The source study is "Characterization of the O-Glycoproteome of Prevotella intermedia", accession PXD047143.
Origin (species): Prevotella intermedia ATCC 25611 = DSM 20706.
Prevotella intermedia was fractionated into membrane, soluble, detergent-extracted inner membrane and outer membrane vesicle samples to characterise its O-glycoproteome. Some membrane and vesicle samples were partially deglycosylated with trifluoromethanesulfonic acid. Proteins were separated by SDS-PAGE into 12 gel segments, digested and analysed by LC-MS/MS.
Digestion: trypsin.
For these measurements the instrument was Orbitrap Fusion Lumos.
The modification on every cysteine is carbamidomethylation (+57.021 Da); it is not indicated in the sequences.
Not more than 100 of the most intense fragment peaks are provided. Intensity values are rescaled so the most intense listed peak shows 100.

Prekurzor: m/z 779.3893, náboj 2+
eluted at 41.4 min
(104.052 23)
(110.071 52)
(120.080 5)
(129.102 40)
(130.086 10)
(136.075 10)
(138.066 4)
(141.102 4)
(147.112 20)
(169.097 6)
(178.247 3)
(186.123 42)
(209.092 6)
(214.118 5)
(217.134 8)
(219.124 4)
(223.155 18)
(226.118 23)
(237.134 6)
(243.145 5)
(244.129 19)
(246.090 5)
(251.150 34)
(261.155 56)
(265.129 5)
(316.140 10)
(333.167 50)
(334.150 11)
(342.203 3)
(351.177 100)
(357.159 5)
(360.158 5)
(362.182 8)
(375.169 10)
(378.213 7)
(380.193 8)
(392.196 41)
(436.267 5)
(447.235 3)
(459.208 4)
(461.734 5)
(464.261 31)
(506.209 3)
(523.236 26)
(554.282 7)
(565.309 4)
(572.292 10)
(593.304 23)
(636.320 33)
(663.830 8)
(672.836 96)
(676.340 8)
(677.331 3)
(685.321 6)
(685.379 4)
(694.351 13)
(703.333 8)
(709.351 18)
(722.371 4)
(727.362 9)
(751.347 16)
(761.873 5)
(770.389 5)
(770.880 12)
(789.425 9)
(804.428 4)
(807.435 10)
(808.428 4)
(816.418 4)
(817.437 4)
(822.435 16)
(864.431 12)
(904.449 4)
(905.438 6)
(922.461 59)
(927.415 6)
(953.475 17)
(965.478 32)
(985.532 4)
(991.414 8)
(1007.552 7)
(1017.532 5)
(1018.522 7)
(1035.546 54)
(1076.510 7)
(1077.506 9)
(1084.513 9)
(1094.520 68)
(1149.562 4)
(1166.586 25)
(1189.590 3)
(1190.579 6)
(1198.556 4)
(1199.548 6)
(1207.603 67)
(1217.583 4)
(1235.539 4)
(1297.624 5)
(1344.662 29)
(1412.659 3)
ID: NVHLETLDLMMNK (99%)
Modifications: none | Chemical formula: C66H112N18O21S2 | Calculated monoisotopic mass: 1556.7691 Da | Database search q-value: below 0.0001 | Protein match: Internalin-like protein (PI172_0305, A0AAD1BGH2) | Residues: 275-287 | Organism: Prevotella intermedia | Measured neutral mass: 1556.764 Da | Stretches of unproven order: none
Peak labels:
* 104.05 = immonium M
* 110.07 = immonium H
* 129.10 = y1-H2O
* 130.09 = y1-NH3
* 147.11 = y1
* 186.12 = a2
* 214.12 = b2
* 223.16 = internal-HL-CO
* 237.13 = internal-VH
* 243.15 = y2-H2O
* 244.13 = y2-NH3
* 246.09 = internal-MN
* 251.15 = internal-HL
* 261.16 = y2
* 333.17 = b3-H2O
* 334.15 = b3-NH3
* 342.20 = internal-LDL
* 351.18 = b3
* 360.16 = internal-DLM
* 362.18 = internal-HLE-H2O
* 375.17 = y3-NH3
* 380.19 = internal-HLE
* 392.20 = y3
* 436.27 = a4
* 447.24 = b4-NH3
* 459.21 = internal-ETLD
* 461.73 = b8++
* 464.26 = b4
* 506.21 = y4-NH3
* 523.24 = y4
* 565.31 = a5
* 593.30 = b5
* 636.32 = y5
* 663.83 = y11-H2O++
* 672.84 = y11++
* 676.34 = b6-H2O
* 677.33 = b6-NH3
* 694.35 = b6
* 722.37 = y12++
* 751.35 = y6
* 770.39 = p-H2O++
* 770.88 = p-NH3++
* 789.43 = b7-H2O
* 807.44 = b7
* 864.43 = y7
* 904.45 = b8-H2O
* 905.44 = b8-NH3
* 922.46 = b8
* 965.48 = y8
* 1007.55 = a9
* 1017.53 = b9-H2O
* 1018.52 = b9-NH3
* 1035.55 = b9
* 1076.51 = y9-H2O
* 1077.51 = y9-H2O M+1
* 1094.52 = y9
* 1149.56 = b10-NH3
* 1166.59 = b10
* 1189.59 = y10-H2O
* 1190.58 = y10-NH3
* 1207.60 = y10
* 1297.62 = b11
* 1344.66 = y11